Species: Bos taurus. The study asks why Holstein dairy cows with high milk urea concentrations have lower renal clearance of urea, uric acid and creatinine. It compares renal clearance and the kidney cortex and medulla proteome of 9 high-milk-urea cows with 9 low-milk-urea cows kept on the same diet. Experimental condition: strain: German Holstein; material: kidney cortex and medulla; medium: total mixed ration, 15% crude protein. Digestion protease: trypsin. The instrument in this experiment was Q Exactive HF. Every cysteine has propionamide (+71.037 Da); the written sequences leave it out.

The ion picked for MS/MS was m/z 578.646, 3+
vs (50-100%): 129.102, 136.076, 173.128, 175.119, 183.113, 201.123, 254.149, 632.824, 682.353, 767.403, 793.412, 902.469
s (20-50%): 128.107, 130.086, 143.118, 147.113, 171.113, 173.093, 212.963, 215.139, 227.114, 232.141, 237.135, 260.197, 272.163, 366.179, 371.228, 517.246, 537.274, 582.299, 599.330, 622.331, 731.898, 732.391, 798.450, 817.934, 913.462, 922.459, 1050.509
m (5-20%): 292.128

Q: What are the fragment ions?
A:
* 143.118 = int AV-28
* 171.113 = int AV
* 173.093 = int TA
* 173.128 = a2
* 175.119 = y1
* 183.113 = b2-18
* 201.123 = b2
* 215.139 = int TL
* 254.149 = b3-18
* 272.163 = b3
* 371.228 = b4
* 517.246 = y9-17^2
* 582.299 = y10^2
* 599.330 = y5
* 632.824 = y11^2
* 682.353 = y12^2
* 731.898 = y13^2
* 767.403 = y14^2
* 793.412 = y7
* 817.934 = y15^2
* 922.459 = y8
* 1050.509 = y9

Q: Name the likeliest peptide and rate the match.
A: VTAVVTLQEGHSLSHR
Estimated confidence: 0.99
Could also be: n/a